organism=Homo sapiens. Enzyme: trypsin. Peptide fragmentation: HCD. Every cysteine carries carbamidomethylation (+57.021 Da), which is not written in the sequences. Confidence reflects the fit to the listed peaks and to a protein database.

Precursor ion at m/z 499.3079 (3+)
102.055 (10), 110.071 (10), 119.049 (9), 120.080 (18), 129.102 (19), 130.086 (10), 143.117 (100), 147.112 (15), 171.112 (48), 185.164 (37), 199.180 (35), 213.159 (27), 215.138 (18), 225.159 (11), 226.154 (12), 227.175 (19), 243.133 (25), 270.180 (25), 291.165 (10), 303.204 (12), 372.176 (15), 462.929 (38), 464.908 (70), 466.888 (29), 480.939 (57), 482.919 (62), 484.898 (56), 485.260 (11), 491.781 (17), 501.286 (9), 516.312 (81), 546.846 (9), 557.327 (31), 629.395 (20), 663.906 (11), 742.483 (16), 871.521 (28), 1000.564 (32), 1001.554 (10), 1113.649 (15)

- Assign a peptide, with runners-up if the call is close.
  #1 GIVLLEELLPKGSK (prob. 99%)

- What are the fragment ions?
  102.055 imm(E); 129.102 y1-H2O; 130.086 y1-NH3; 143.117 a2; 147.112 y1; 171.112 b2; 185.164 internal IV-CO; 199.180 internal LL-CO; 213.159 internal IV; 215.138 internal LE-CO; 226.154 internal PK; 227.175 internal LL; 243.133 internal LE; 270.180 b3; 291.165 y3; 372.176 internal LEE; 485.260 internal LLEE; 491.781 y9-H2O(2+); 516.312 y5; 557.327 y10(2+); 629.395 y6; 742.483 y7; 871.521 y8; 1000.564 y9; 1113.649 y10